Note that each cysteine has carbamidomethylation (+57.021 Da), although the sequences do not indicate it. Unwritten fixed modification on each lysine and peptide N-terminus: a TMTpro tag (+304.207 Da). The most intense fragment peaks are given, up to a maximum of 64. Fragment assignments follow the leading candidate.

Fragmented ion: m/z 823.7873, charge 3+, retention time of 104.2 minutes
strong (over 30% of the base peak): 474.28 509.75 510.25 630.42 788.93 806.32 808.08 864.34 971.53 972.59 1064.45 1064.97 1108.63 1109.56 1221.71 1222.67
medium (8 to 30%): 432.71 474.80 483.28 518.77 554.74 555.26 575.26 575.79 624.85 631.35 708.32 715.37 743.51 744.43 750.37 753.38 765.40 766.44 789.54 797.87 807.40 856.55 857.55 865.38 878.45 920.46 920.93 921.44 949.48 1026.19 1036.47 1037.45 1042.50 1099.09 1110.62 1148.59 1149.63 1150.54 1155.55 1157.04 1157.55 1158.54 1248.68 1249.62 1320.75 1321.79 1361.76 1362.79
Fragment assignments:
- 554.74: y10 2+
- 630.42: y6
- 631.35: y6 M+1
- 708.32: b3
- 743.51: y7
- 744.43: y7 M+1
- 765.40: b4
- 856.55: y8
- 857.55: y8 M+1
- 864.34: b5 or b13 2+
- 920.46: b14 2+
- 949.48: b15 2+
- 971.53: y9
- 1036.47: b7
- 1108.63: y10
- 1109.56: y10 M+1
- 1221.71: y11
- 1248.68: b9
- 1249.62: b9 M+1
- 1320.75: y12
- 1361.76: b10
- 1362.79: b10 M+1
Peptide call: DQCGVTALVLHDLLGGELVR, 99%
Elemental formula: C101[13C]7H182N28[15N]2O33S
Error: +0.8 ppm
Backbone bonds with an ion: 11 of 19
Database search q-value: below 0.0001
Neutral mass: 2468.340 Da
Residues whose order the peaks leave open: D1-C3, V5-A7, G16-R20

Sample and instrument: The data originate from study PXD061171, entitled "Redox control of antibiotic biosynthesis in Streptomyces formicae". Source organism: Streptomyces formicae. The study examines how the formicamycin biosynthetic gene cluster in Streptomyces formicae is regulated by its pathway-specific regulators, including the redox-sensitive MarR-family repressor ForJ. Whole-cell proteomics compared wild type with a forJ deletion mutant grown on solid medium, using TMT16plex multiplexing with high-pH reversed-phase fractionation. Sample conditions: material: whole-cell biomass; medium: SFM agar; time: 5 days growth. Enzyme used for proteolysis: trypsin. Tandem mass spectra were obtained on Orbitrap Eclipse by means of CID fragmentation. The fragment scans are low resolution (about ±0.5 m/z).